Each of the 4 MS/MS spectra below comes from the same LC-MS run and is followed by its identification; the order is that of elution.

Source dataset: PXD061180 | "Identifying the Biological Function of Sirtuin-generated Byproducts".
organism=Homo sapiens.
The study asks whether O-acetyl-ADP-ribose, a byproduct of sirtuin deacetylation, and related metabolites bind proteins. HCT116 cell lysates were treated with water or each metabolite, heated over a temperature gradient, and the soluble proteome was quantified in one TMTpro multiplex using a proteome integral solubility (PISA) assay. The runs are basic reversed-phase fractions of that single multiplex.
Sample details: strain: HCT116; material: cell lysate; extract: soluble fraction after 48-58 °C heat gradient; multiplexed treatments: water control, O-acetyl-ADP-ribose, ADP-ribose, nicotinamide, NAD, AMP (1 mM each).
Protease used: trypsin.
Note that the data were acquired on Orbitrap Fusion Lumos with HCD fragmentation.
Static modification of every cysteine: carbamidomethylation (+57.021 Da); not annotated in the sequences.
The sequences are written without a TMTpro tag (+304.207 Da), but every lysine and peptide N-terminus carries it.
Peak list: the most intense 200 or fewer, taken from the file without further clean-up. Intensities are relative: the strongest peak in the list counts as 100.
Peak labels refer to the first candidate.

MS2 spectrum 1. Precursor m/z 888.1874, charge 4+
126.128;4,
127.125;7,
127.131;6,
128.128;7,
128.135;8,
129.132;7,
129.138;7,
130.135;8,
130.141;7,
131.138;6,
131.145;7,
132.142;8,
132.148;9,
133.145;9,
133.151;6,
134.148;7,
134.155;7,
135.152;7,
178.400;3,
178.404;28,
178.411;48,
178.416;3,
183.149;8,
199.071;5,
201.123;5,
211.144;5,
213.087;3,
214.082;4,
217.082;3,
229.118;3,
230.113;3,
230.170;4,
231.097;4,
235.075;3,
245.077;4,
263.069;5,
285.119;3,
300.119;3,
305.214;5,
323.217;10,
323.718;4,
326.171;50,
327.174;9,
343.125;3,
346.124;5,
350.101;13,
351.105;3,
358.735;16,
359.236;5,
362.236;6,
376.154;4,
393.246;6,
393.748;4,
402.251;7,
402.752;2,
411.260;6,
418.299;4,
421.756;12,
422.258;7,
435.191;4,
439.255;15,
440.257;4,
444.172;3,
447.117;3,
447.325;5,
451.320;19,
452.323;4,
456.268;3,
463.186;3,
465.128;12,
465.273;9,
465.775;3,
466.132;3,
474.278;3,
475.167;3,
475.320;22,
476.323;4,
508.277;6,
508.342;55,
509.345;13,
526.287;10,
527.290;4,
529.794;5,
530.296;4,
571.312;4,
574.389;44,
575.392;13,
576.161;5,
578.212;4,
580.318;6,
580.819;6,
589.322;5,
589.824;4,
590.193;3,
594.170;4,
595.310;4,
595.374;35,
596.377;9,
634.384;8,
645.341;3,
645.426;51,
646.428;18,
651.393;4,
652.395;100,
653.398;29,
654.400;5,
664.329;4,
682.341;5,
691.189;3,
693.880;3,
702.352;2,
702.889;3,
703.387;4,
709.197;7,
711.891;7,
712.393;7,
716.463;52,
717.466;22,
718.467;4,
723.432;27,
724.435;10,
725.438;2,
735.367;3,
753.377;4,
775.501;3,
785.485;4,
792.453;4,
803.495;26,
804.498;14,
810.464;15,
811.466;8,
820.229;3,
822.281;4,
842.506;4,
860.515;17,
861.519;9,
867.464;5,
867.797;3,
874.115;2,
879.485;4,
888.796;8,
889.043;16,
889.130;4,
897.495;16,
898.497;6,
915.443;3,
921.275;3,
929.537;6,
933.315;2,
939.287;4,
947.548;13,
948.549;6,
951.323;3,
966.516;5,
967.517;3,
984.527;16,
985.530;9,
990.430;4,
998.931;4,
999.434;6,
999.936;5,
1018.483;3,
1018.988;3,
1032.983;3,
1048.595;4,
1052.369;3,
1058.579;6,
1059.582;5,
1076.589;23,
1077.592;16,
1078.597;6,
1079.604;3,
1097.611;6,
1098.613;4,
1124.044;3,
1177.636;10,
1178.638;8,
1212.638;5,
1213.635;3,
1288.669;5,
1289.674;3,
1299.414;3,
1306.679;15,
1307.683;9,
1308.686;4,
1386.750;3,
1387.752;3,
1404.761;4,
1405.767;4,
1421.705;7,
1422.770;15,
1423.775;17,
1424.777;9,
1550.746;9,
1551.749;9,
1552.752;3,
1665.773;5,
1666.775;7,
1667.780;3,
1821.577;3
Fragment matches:
- 652.395: y4
- 508.342: y2
- 716.463: b5
- 645.426: b4
- 326.171: int. DIP
- 574.389: b3
- 595.374: y3
- 653.398: y4 isotope
- 723.432: y5
- 803.495: b6
- 1076.589: b9
- 717.466: b5 isotope
- 475.320: b2
- 451.320: y1
- 646.428: b4 isotope
- 1423.775: y12 isotope
- 860.515: b7
- 1077.592: b9 isotope
- 897.495: y7
- 984.527: y8
- 810.464: y6
- 1306.679: b11
- 1422.770: y12
- 439.255: int. DIPL
- 804.498: b6 isotope
- 575.392: b3 isotope
- 947.548: b8
- 509.345: y2 isotope
- 350.101: int. DSM(+15.99)
- 465.128: int. DSM(+15.99)D
- 526.287: int. PLDLS
- 724.435: y5 isotope
- 1177.636: b10
- 596.377: y3 isotope
- 1307.683: b11 isotope
- 1424.777: y12 2nd isotope
- 327.174: int. DIP isotope
- 1551.749: b13 isotope
- 861.519: b7 isotope
- 132.148: tag reporter
- 1550.746: b13
- 985.530: y8 isotope
- 133.145: tag reporter
- 128.135: tag reporter
- 634.384: y4-H2O
- 1178.638: b10 isotope
- 132.142: tag reporter
- 811.466: y6 isotope
- 130.135: tag reporter
- 183.149: int. IP-CO
- 131.145: tag reporter
- 129.138: tag reporter
- 134.148: tag reporter
- 712.393: y12++ isotope
- 1421.705: b12
- 134.155: tag reporter
- 128.128: tag reporter
- 135.152: tag reporter
- 711.891: y12++
- 129.132: tag reporter
- 130.141: tag reporter
- 1666.775: b14 isotope
- 127.125: tag reporter
- 948.549: b8 isotope
- 133.151: tag reporter
- 1097.611: y9
- 898.497: y7 isotope
- 131.138: tag reporter
- 929.537: b8-H2O
- 1078.597: b9 2nd isotope
- 362.236: b1
- 127.131: tag reporter
- 1058.579: b9-H2O
- 346.124: int. TED
- 654.400: y4 2nd isotope
- 199.071: int. SE-H2O
- 263.069: int. M(+15.99)D
- 1288.669: b11-H2O
- 966.516: y8-H2O
- 1212.638: y10
- 305.214: intact tag
- 211.144: int. IP
- 201.123: int. LS
- 1665.773: b14
- 1059.582: b9-H2O isotope
- 447.325: a2
- 1405.767: y12-H2O isotope
- 245.077: int. ED
- 126.128: tag reporter
- 440.257: int. DIPL isotope
- 1308.686: b11 2nd isotope
- 476.323: b2 isotope
- 231.097: int. ET
- 785.485: b6-H2O
- 452.323: y1 isotope
- 842.506: b7-H2O
- 718.467: b5 2nd isotope
- 703.387: y12-H2O++ isotope
- 527.290: int. PLDLS isotope
- 879.485: y7-H2O
- 376.154: int. M(+15.99)DI
- 1404.761: y12-H2O
- 1098.613: y9 isotope
- 1048.595: a9
- 792.453: y6-H2O
- 702.889: y12-H2O++
- 235.075: int. SM(+15.99)
- 217.082: int. SE
- 1552.752: b13 2nd isotope
- 213.087: int. ET-H2O
- 1667.780: b14 2nd isotope
- 463.186: int. SM(+15.99)DI
- 230.113: int. AAS
- 351.105: int. DSM(+15.99) isotope
- 775.501: a6
- 967.517: y8-H2O isotope
- 1079.604: b9 3rd isotope
- 466.132: int. DSM(+15.99)D isotope
- 1289.674: b11-H2O isotope
- 475.167: int. ETED
- 229.118: int. DI
- 1213.635: y10 isotope
- 725.438: y5 2nd isotope
ID: GIVAASGSETEDEDSM(+15.99)DIPLDLSSSAGSGK
Match probability: 99%
Mods: oxidation on M16 | Explained intensity: 76% | Bonds covered: 25 of 29

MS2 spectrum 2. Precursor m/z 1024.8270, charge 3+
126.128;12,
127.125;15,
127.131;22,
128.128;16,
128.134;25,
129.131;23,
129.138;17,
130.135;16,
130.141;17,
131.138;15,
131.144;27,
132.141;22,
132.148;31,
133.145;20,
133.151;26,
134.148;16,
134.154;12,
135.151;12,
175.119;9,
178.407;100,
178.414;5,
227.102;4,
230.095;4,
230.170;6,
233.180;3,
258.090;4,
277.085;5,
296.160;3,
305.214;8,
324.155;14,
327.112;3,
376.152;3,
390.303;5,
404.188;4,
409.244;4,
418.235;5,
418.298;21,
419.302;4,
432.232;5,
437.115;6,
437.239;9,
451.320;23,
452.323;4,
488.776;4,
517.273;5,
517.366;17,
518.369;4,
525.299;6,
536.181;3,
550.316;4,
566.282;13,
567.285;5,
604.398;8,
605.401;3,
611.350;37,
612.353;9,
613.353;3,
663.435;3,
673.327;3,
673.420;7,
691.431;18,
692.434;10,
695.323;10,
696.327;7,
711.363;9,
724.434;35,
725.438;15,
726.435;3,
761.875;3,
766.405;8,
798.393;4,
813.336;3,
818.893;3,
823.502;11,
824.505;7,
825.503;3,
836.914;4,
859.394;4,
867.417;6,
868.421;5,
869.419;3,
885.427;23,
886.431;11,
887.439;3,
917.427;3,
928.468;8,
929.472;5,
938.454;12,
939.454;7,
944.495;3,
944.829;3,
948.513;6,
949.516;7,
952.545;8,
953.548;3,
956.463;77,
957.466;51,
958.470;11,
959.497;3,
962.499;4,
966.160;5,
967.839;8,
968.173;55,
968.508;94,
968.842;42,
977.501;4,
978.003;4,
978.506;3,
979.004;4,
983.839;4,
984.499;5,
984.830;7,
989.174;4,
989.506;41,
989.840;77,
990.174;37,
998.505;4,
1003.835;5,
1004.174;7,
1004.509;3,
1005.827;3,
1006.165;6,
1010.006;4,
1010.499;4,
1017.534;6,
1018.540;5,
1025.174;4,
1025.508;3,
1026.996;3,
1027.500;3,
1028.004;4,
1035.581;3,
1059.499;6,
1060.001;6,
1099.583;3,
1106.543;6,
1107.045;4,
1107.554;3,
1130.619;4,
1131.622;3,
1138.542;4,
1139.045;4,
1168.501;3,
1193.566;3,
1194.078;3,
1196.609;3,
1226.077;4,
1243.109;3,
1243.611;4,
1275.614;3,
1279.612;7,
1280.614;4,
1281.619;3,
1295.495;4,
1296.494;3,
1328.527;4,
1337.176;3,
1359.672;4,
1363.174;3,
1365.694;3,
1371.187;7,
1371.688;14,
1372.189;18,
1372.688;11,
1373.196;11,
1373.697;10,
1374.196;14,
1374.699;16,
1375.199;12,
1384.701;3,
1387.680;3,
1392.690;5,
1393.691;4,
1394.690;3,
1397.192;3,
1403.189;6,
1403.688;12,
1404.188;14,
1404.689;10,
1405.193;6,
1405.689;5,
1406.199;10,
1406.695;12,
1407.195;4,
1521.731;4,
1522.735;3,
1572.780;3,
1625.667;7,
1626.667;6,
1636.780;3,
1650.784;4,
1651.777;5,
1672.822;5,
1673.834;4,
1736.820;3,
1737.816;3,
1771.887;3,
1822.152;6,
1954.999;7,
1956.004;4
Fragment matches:
- 956.463: b7
- 957.466: b7 isotope
- 611.350: y2
- 724.434: y3
- 132.148: tag reporter
- 131.144: tag reporter
- 133.151: tag reporter
- 128.134: tag reporter
- 885.427: b6
- 451.320: y1
- 129.131: tag reporter
- 127.131: tag reporter
- 132.141: tag reporter
- 133.145: tag reporter
- 130.141: tag reporter
- 129.138: tag reporter
- 134.148: tag reporter
- 130.135: tag reporter
- 128.128: tag reporter
- 127.125: tag reporter
- 131.138: tag reporter
- 725.438: y3 isotope
- 324.155: int. PPE
- 566.282: int. PPEIE
- 134.154: tag reporter
- 135.151: tag reporter
- 938.454: b7-H2O
- 126.128: tag reporter
- 958.470: b7 2nd isotope
- 823.502: y4
- 886.431: b6 isotope
- 695.323: int. PPEIEE
- 437.239: int. PPEI
- 612.353: y2 isotope
- 711.363: b4
- 928.468: a7
- 305.214: intact tag
- 952.545: y5
- 939.454: b7-H2O isotope
- 696.327: int. PPEIEE isotope
- 1279.612: b10
- 824.505: y4 isotope
- 525.299: b2
- 437.115: int. CM(+15.99)E
- 867.417: b6-H2O
- 1651.777: b13 isotope
- 929.472: a7 isotope
- 1392.690: b11
- 567.285: int. PPEIE isotope
- 868.421: b6-H2O isotope
- 798.393: b5
- 1393.691: b11 isotope
- 1280.614: b10 isotope
- 1521.731: b12
- 452.323: y1 isotope
- 1650.784: b13
- 726.435: y3 2nd isotope
- 1522.735: b12 isotope
- 1099.583: y6
- 1281.619: b10 2nd isotope
- 376.152: int. M(+15.99)EV
- 613.353: y2 2nd isotope
- 1394.690: b11 2nd isotope
- 887.439: b6 2nd isotope
- 536.181: int. CM(+15.99)EV
- 953.548: y5 isotope
- 825.503: y4 2nd isotope
- 869.419: b6-H2O 2nd isotope
- 1035.581: y6-CH4SO
ID: GYGESSAPPEIEEYCM(+15.99)EVLCK
Match probability: 90%
Mods: oxidation on M16 | Explained intensity: 43% | Bonds covered: 15 of 20

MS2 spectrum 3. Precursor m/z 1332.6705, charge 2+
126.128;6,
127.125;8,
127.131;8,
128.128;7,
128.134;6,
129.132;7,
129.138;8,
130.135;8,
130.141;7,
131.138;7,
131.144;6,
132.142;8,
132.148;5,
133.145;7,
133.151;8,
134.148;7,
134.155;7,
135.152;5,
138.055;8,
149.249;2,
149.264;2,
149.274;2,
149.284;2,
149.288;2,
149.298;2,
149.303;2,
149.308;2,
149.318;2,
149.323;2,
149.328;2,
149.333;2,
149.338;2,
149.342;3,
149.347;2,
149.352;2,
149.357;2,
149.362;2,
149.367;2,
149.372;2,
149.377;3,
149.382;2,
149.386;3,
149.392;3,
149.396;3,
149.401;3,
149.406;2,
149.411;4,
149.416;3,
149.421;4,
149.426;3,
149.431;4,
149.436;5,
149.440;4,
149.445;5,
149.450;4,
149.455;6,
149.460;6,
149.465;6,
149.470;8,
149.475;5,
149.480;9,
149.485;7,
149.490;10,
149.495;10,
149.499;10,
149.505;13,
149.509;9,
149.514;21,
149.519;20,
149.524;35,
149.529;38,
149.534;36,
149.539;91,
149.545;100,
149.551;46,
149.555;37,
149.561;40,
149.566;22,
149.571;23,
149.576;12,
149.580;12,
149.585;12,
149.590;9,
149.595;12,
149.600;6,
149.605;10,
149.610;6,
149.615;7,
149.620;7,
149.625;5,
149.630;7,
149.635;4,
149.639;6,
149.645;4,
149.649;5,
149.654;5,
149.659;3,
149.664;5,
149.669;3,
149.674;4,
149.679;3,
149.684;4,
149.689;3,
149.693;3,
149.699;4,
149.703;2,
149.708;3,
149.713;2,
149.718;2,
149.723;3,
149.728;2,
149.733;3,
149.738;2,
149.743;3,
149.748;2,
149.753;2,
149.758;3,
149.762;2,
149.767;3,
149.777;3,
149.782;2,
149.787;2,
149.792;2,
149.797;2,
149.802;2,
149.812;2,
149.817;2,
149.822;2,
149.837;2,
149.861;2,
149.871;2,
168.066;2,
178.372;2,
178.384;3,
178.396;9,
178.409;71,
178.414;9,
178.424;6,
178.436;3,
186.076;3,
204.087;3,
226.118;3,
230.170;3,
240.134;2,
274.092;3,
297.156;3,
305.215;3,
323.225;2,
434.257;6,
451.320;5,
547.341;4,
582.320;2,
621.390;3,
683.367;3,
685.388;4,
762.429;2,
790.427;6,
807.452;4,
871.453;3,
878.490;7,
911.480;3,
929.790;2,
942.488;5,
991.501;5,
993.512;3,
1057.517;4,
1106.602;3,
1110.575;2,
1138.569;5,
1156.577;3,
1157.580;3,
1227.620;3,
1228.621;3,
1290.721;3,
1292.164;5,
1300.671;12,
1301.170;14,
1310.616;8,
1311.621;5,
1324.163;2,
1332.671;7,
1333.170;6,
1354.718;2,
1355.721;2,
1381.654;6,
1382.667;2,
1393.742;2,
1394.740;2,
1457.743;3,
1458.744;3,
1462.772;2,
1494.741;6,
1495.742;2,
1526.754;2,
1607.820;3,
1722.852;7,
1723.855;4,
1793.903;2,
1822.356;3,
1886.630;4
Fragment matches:
- 1301.170: p-CH4SO++ isotope
- 1300.671: p-CH4SO++
- 130.135: tag reporter
- 132.142: tag reporter
- 127.131: tag reporter
- 127.125: tag reporter
- 133.151: tag reporter
- 1310.616: b10
- 129.138: tag reporter
- 130.141: tag reporter
- 878.490: y6-CH4SO
- 128.128: tag reporter
- 129.132: tag reporter
- 133.145: tag reporter
- 134.148: tag reporter
- 1722.852: b14
- 131.138: tag reporter
- 1332.671: p++
- 134.155: tag reporter
- 128.134: tag reporter
- 1381.654: b11
- 790.427: b5
- 126.128: tag reporter
- 1333.170: p++ isotope
- 434.257: b1
- 1494.741: b12
- 131.144: tag reporter
- 132.148: tag reporter
- 942.488: y6
- 135.152: tag reporter
- 1311.621: b10 isotope
- 1138.569: b8
- 451.320: y1
- 991.501: b7
- 547.341: b2
- 1723.855: b14 isotope
- 685.388: y3
- 807.452: y5-CH4SO
- 1057.517: y7
- 993.512: y7-CH4SO
- 1106.602: y8-CH4SO
- 871.453: y5
- 1290.721: y10-CH4SO
- 305.215: intact tag
- 621.390: y3-CH4SO
- 1607.820: b13
- 1495.742: b12 isotope
- 1382.667: b11 isotope
- 1324.163: p-NH3++
- 1354.718: y10
- 1462.772: y12-CH4SO
- 762.429: a5
- 1110.575: a8
- 1793.903: b15
- 1355.721: y10 isotope
ID: ELGGESNFGDALLDAGESM(+15.99)K
Match probability: 90%
Mods: oxidation on M19 | Explained intensity: 21% | Bonds covered: 13 of 19

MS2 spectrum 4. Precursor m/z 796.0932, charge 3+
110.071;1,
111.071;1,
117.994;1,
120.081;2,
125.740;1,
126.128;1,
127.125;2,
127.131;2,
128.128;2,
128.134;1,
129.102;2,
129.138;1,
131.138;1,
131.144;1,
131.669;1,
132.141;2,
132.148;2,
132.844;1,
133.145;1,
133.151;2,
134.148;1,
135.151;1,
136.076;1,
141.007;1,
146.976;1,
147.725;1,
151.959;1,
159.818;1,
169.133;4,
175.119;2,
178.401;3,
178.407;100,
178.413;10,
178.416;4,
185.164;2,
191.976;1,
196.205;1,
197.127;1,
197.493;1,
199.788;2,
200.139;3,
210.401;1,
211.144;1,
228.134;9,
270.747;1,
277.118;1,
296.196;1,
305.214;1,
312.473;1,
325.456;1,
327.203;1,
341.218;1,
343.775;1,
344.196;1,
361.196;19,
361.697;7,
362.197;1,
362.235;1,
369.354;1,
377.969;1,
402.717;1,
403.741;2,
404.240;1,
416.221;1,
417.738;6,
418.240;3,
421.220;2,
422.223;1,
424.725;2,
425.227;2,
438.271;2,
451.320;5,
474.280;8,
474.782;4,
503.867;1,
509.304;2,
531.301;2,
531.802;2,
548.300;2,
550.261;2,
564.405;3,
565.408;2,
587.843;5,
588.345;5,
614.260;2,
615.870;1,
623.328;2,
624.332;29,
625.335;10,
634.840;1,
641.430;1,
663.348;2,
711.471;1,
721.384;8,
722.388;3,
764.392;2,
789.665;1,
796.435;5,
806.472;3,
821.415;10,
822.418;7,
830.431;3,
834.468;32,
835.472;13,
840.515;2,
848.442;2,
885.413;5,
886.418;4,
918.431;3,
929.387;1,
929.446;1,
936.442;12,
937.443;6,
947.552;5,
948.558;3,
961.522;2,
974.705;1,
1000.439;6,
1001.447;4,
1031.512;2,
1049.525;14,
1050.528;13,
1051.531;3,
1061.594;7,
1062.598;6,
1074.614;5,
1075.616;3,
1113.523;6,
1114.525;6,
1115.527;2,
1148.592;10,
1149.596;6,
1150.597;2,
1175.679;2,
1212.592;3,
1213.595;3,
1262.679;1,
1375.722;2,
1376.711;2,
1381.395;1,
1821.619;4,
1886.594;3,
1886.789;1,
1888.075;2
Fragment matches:
- 834.468: b5
- 624.332: b3
- 1049.525: y9-CH4SO
- 835.472: b5 isotope
- 1050.528: y9-CH4SO isotope
- 936.442: y8-CH4SO
- 821.415: y7-CH4SO
- 625.335: b3 isotope
- 1148.592: y10-CH4SO
- 721.384: b4
- 1061.594: b7
- 822.418: y7-CH4SO isotope
- 1114.525: y9 isotope
- 1149.596: y10-CH4SO isotope
- 937.443: y8-CH4SO isotope
- 1062.598: b7 isotope
- 1000.439: y8
- 1113.523: y9
- 947.552: b6
- 885.413: y7
- 886.418: y7 isotope
- 1001.447: y8 isotope
- 1051.531: y9-CH4SO 2nd isotope
- 1212.592: y10
- 1213.595: y10 isotope
- 722.388: b4 isotope
- 948.558: b6 isotope
- 806.472: a5
- 421.220: y3-CH4SO
- 175.119: y1
- 127.131: tag reporter
- 120.081: imm(F)
- 614.260: y4
- 550.261: y4-CH4SO
- 1375.722: y12-CH4SO
- 509.304: b2
- 663.348: y11++
- 1115.527: y9 2nd isotope
- 132.148: tag reporter
- 127.125: tag reporter
- 764.392: y6-CH4SO
- 438.271: int. PLLN
- 132.141: tag reporter
- 128.128: tag reporter
- 133.151: tag reporter
- 1150.597: y10-CH4SO 2nd isotope
- 341.218: int. LLN
- 362.235: b1
- 128.134: tag reporter
- 422.223: y3-CH4SO isotope
- 131.144: tag reporter
- 126.128: tag reporter
- 133.145: tag reporter
- 129.138: tag reporter
- 136.076: imm(Y)
- 131.138: tag reporter
- 134.148: tag reporter
- 327.203: int. NLV
- 135.151: tag reporter
- 305.214: intact tag
ID: GFDPLLNLVLDGTIEYM(+15.99)R
Match probability: 99%
Mods: oxidation on M17 | Explained intensity: 49% | Bonds covered: 13 of 17